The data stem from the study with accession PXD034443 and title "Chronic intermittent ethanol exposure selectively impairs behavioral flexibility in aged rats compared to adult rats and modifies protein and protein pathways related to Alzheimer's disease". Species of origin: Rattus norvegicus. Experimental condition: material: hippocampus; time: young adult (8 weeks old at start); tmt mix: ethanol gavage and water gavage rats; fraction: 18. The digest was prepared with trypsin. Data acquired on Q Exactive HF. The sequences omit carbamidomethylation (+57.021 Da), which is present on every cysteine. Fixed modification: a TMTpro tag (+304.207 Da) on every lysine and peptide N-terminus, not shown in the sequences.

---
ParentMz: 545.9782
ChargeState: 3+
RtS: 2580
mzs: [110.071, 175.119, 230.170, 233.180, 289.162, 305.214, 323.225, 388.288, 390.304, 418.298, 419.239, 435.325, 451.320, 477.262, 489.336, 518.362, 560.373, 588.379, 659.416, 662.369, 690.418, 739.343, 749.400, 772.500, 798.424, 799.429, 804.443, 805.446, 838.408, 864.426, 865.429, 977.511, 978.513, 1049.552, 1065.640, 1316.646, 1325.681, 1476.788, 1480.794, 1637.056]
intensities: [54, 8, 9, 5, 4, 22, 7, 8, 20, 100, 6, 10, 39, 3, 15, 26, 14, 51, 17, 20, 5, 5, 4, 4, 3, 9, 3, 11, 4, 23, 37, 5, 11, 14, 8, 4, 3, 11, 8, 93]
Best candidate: IEDSDLAHK [0.99]
Mods: only the fixed ones
Explained intensity: 51%
Bond coverage: 7 of 8
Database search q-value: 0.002
Species: Rattus norvegicus
Observed mass: 1634.913 Da
Order taken from the database: E2-D3
Annotation: 110.07 = imm(H), 305.21 = whole tag, 390.30 = a1, 418.30 = b1, 451.32 = y1, 588.38 = y2, 659.42 = y3, 662.37 = b3, 749.40 = b4, 772.50 = y4, 864.43 = b5, 977.51 = b6